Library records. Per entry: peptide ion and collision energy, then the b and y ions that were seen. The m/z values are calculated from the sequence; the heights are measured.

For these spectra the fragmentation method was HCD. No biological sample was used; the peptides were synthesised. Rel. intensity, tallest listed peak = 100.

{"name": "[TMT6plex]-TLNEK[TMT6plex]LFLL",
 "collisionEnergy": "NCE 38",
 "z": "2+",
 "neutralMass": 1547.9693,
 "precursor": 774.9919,
 "mzs": [245.186, 331.218, 444.302, 522.826, 558.345, 579.368, 652.903, 687.387, 709.445, 862.596, 991.639, 1044.645, 1105.682, 1157.729, 1218.766],
 "intensities": [3, 31, 17, 51, 12, 76, 100, 16, 39, 9, 4, 2, 8, 2, 7],
 "ann": ["y2", "b1", "b2", "b5^2+", "b3", "b6^2+", "b7^2+", "b4", "b8^2+", "y5", "y6", "b5", "y7", "b6", "y8"]}

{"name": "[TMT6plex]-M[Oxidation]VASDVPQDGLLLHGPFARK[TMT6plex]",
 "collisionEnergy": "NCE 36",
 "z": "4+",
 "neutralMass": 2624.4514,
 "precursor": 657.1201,
 "mzs": [347.877, 376.276, 377.206, 385.571, 423.266, 424.271, 452.782, 476.274, 479.968, 518.310, 521.311, 547.311, 560.996, 577.853, 593.347, 603.414, 626.370, 634.395, 690.938, 719.448, 749.370, 776.962, 840.991, 848.439, 889.517, 904.557, 1012.030, 1041.615, 1154.700, 1245.598, 1267.784],
 "intensities": [4, 12, 6, 1, 1, 3, 20, 18, 2, 2, 44, 12, 3, 35, 34, 1, 2, 40, 10, 56, 100, 73, 29, 61, 52, 19, 2, 14, 7, 1, 2],
 "ann": ["y7^3+", "y1", "b1", "y8^3+", "y9^3+", "y5^2+", "y6^2+", "b2", "y11^3+", "y12^3+", "y7^2+", "b3", "y13^3+", "y8^2+", "y14^3+", "y3", "y15^3+", "y9^2+", "y10^2+", "y11^2+", "b5", "y12^2+", "y13^2+", "b6", "y14^2+", "y6", "b17^2+", "y7", "y8", "b10", "y9"]}

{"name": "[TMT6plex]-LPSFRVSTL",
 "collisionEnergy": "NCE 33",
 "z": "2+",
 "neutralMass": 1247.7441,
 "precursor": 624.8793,
 "mzs": [132.102, 233.150, 320.182, 343.254, 415.758, 453.756, 465.292, 508.808, 527.339, 559.332, 575.351, 674.407, 722.420, 809.452, 906.504],
 "intensities": [2, 8, 2, 100, 16, 3, 3, 5, 6, 12, 2, 4, 1, 2, 84],
 "ann": ["y1", "y2", "y3", "b1", "b5^2+", "y8^2+", "b6^2+", "b7^2+", "b3", "b8^2+", "y5", "b4", "y6", "y7", "y8"]}

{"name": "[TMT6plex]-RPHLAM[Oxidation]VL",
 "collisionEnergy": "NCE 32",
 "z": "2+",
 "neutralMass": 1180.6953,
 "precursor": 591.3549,
 "mzs": [132.102, 231.170, 367.237, 378.206, 386.271, 402.756, 449.243, 476.273, 525.808, 620.383, 733.467, 796.439, 804.504, 951.540],
 "intensities": [3, 10, 24, 5, 24, 54, 2, 100, 54, 9, 7, 8, 9, 4],
 "ann": ["y1", "y2", "b4^2+", "y3", "b1", "b5^2+", "y4", "b6^2+", "b7^2+", "b3", "b4", "y7", "b5", "b6"]}

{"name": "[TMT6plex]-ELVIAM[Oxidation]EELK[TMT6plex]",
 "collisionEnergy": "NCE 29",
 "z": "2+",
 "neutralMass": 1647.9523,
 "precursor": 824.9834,
 "mzs": [359.213, 376.276, 472.297, 489.360, 571.365, 618.402, 684.449, 747.445, 755.486, 894.480, 902.522, 965.518, 1031.564, 1078.602, 1160.607, 1177.670, 1273.691, 1290.754],
 "intensities": [42, 42, 46, 29, 100, 22, 79, 24, 47, 23, 18, 56, 14, 56, 24, 20, 16, 19],
 "ann": ["b1", "y1", "b2", "y2", "b3", "y3", "b4", "y4", "b5", "y5", "b6", "y6", "b7", "y7", "b8", "y8", "b9", "y9"]}

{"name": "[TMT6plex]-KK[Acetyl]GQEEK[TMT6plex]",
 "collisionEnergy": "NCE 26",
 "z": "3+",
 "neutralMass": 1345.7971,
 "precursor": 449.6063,
 "mzs": [264.689, 293.200, 317.684, 357.229, 376.276, 381.713, 410.224, 421.750, 486.272, 495.277, 505.318, 528.371, 585.392, 634.361, 713.451, 762.419, 819.441],
 "intensities": [29, 16, 3, 24, 100, 7, 5, 24, 6, 8, 84, 63, 26, 66, 10, 4, 11],
 "ann": ["b2^2+", "b3^2+", "y3^2+", "b4^2+", "y1", "y4^2+", "y5^2+", "b5^2+", "b6^2+", "y6^2+", "y2", "b2", "b3", "y3", "b4", "y4", "y5"]}

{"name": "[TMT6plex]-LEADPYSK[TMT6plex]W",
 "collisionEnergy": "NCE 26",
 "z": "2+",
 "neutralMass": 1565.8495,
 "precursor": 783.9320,
 "mzs": [343.254, 472.297, 543.334, 562.355, 649.387, 658.361, 681.887, 755.414, 909.503, 918.477, 1005.509, 1024.530, 1095.567, 1224.610],
 "intensities": [9, 11, 6, 4, 4, 93, 20, 2, 100, 3, 2, 6, 10, 11],
 "ann": ["b1", "b2", "b3", "y2", "y3", "b4", "b8^2+", "b5", "y5", "b6", "b7", "y6", "y7", "y8"]}